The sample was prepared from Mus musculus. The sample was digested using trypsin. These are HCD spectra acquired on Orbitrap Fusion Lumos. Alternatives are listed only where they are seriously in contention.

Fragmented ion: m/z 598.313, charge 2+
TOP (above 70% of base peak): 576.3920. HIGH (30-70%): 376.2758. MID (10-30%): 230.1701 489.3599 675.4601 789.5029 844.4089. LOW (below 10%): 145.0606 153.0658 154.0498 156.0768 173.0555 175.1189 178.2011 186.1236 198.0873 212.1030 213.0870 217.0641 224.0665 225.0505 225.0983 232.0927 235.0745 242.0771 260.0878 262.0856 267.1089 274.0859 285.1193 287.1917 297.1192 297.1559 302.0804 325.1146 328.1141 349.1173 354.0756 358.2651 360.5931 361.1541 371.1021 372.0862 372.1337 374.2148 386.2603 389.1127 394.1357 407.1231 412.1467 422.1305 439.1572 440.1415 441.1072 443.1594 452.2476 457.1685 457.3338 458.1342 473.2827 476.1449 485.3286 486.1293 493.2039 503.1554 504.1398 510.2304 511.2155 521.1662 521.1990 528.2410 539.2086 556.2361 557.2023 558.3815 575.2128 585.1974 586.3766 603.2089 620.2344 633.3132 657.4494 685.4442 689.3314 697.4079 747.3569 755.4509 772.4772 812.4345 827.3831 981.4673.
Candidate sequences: {"DGSM(ox)NVSLK(tmt)": "99%"}
Monoisotopic mass: 1194.6117 Da
Share of listed intensity explained: 67%
Bond coverage: 7 of 8
Residues whose order the peaks leave open: D1-G2
Peak annotations: y1 at 376.28, y2 at 489.36, y3 at 576.39, y4 at 675.46, y5 at 789.50, b2 at 173.06, b3 at 260.09, b4 at 407.12, b5 at 521.17, b6 at 620.23, y1-18 at 358.27, y3-18 at 558.38, y4-18 at 657.45, y5-17 at 772.48, b3-18 at 242.08, b4-18 at 389.11, b5-64 at 457.17, b5-18 at 503.16, b5-17 at 504.14, b6-64 at 556.24, b6-17 at 603.21, a2 at 145.06, a3 at 232.09, internal SM(ox)-18 at 217.06, internal SM(ox) at 235.07, internal M(ox)N at 262.09, internal SM(ox)N at 349.12, internal M(ox)NV at 361.15, tag ion at 230.17